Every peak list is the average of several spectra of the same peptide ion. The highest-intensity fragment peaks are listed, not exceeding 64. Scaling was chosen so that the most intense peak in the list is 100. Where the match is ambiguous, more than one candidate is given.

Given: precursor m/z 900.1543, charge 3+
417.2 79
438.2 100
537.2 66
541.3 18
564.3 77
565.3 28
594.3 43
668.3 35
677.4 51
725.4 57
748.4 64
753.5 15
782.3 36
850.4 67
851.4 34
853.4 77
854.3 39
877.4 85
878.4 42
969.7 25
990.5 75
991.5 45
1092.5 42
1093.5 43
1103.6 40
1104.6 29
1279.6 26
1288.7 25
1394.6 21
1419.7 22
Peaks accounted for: y5 = 417.2, y6 = 564.3, y7 = 677.4, y8 = 748.4, y9 = 877.4, y10 = 990.5, y11 = 1103.6, y13 = 1288.7, y14 = 1419.7, b13 = 1279.6, y19-H2O^2+ = 969.7, b8-H2O = 725.4, y6 M+1 = 565.3, y9 M+1 = 878.4, y10 M+1 = 991.5, y11 M+1 = 1104.6
Candidate sequences:
#1 AVLASSTLPPQDVMNALLEALFGGVGK - 90%
Modified residues: none
Cleavages seen: 9 of 26
Order not fixed by the main ion series: A1-V13, N15-A16, G23-K27

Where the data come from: Sample from Zea mays. For these spectra the fragmentation method was HCD. The fragment scans are low resolution (about ±0.5 m/z).